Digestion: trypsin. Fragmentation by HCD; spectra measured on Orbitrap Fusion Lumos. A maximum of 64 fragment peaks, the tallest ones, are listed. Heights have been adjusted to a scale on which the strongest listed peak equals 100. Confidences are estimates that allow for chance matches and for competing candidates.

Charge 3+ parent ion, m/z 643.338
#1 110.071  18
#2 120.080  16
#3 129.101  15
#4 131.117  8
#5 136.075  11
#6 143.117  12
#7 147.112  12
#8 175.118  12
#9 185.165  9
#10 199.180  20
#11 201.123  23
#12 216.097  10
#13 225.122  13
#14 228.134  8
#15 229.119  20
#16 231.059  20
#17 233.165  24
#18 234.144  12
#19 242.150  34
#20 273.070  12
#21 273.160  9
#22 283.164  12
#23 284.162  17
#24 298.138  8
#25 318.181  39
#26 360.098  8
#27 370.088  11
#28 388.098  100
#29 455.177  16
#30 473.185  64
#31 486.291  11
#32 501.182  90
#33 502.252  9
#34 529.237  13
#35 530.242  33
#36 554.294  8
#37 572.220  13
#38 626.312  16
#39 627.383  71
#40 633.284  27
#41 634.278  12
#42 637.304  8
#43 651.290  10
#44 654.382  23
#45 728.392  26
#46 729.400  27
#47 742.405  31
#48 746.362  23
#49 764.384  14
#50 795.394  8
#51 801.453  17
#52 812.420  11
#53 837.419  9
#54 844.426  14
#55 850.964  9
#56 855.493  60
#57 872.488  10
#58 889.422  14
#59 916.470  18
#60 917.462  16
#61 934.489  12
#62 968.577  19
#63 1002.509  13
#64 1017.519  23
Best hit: unknown